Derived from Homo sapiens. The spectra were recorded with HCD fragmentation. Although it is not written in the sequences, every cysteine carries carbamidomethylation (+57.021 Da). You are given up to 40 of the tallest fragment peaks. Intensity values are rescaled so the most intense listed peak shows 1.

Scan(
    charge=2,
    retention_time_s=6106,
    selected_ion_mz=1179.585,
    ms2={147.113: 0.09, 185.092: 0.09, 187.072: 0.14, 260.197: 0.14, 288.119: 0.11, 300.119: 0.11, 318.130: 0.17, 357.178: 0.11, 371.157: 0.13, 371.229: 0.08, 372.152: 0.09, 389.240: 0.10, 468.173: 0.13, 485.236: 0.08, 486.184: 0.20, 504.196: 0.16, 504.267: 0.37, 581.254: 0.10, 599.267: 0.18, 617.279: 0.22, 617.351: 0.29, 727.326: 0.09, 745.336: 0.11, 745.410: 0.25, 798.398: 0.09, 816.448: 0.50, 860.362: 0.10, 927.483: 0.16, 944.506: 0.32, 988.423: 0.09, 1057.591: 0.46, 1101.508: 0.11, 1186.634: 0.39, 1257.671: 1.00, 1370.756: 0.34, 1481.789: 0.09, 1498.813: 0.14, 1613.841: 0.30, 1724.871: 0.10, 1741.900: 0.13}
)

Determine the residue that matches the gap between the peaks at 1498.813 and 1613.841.
The gap equals 115.028 and corresponds to aspartate (D), which has a residue mass of 115.027.

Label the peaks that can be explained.
1257.671 -> y11, 816.448 -> y7, 1057.591 -> y9, 1186.634 -> y10, 504.267 -> y4, 1370.756 -> y12, 944.506 -> y8, 1613.841 -> y14, 617.351 -> y5, 745.410 -> y6, 617.279 -> b6, 486.184 -> b5-H2O, 599.267 -> b6-H2O, 318.130 -> int(TTD), 927.483 -> y8-NH3, 504.196 -> b5, 1498.813 -> y13, 260.197 -> y2, 187.072 -> b2, 371.157 -> b4-H2O, 1741.900 -> y15, 357.178 -> int(DLQ), 1101.508 -> b10, 288.119 -> b3, 300.119 -> int(TTD-H2O), 745.336 -> b7, 389.240 -> y3, 1724.871 -> y15-NH3, 860.362 -> b8, 1481.789 -> y13-NH3, 372.152 -> int(QDQ), 147.113 -> y1, 727.326 -> b7-H2O, 988.423 -> b9, 371.229 -> y3-H2O, 485.236 -> int(LQDQ)

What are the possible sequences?
GETTDLQDQIAELQAQIDELK
Estimated confidence: 0.99

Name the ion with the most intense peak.
For m/z 1257.671, the assignment is y11: the last 11 residues (AELQAQIDELK), charge 1+.

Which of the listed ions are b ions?
b2, b3, b5, b6, b7, b8, b9 and b10.

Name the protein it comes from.
Myosin-10 (MYH10, P35580), residues 1062 to 1082.

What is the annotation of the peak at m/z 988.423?
Assignment for m/z 988.423: b9, i.e. the first 9 residues (GETTDLQDQ), charge 1+.